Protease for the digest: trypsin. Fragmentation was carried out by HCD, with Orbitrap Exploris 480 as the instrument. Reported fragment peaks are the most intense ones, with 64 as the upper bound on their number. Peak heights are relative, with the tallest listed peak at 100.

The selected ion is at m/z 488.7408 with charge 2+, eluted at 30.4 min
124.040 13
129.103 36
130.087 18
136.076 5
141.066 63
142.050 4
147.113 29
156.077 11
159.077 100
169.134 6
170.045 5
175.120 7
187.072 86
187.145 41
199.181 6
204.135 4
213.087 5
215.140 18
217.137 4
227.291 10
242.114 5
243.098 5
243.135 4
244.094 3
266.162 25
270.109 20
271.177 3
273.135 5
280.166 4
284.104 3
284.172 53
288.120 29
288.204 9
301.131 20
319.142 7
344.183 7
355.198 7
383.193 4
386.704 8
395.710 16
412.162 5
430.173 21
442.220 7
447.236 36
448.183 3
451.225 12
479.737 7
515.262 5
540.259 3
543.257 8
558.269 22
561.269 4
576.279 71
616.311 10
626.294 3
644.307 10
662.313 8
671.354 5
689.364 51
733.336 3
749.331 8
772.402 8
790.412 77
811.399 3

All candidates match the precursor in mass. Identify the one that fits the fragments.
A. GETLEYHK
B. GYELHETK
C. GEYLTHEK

(A)

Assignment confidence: secure, 99%
Assigned peaks:
129.103	y1-H2O
130.087	y1-NH3
136.076	imm Y
147.113	y1
159.077	a2
187.072	b2
187.145	int. TL-CO
215.140	int. TL
243.135	int. LE
266.162	y2-H2O
270.109	b3-H2O
273.135	int. YH-CO
284.172	y2
288.120	b3
301.131	int. YH
344.183	int. ETL
383.193	b4-H2O
386.704	y6-H2O++
395.710	y6++
412.162	int. EYH-H2O
430.173	int. EYH
447.236	y3
451.225	y7-H2O++
479.737	precursor-H2O++
543.257	int. LEYH
558.269	y4-H2O
576.279	y4
671.354	y5-H2O
689.364	y5
772.402	y6-H2O
790.412	y6